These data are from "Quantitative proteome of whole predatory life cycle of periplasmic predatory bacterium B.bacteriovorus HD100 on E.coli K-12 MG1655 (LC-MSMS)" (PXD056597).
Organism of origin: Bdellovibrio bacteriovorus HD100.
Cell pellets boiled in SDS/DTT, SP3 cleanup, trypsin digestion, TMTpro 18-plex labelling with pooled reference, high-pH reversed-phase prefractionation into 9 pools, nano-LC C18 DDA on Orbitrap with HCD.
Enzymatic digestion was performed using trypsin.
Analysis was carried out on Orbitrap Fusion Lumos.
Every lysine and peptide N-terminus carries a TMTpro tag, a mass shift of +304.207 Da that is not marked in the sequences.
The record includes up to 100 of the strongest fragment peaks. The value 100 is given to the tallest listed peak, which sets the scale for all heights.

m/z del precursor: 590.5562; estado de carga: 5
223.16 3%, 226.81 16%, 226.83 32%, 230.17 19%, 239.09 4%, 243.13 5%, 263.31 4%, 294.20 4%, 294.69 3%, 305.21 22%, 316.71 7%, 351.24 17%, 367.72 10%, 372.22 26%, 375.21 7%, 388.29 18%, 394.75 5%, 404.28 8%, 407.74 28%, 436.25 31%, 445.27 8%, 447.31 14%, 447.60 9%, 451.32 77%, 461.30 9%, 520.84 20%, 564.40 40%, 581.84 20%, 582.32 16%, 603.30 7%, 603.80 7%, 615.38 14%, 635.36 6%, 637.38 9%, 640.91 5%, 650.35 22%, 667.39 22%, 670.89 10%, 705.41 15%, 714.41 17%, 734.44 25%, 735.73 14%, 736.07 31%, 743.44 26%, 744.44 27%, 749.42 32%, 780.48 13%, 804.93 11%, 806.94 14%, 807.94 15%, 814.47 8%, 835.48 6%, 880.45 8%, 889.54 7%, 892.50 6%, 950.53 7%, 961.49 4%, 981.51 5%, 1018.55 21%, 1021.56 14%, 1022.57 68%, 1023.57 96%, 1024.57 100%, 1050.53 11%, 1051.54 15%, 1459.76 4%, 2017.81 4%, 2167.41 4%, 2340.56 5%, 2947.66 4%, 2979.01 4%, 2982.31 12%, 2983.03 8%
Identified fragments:
305.21 → cleaved tag
367.72 → y_4++
404.28 → b_1+
447.31 → b_3++
451.32 → y_1+
461.30 → b_2+
520.84 → b_4++
637.38 → y_3+
670.89 → b_7++
705.41 → b_8-H2O++
714.41 → b_8++
734.44 → y_4+
835.48 → b_10++
Top candidate: VGKFENGSIEIKPGEK (secure, 99%)
Elemental formula: C109[13C]28H226N24[15N]8O37
Error: -1.4 ppm
Bond coverage: 10 of 15
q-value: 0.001
Species: Bdellovibrio bacteriovorus
Order not fixed by the main ion series: E5-G7, I9-E10, I11-K12, G14-E15
Likely also present: VDMVMTSHIK, charge 3, m/z 590.34; its peaks: y_2+ 564.40, b_3+ 650.35, b_4+ 749.42, b_5+ 880.45, y_5+ 889.54, b_6+ 981.51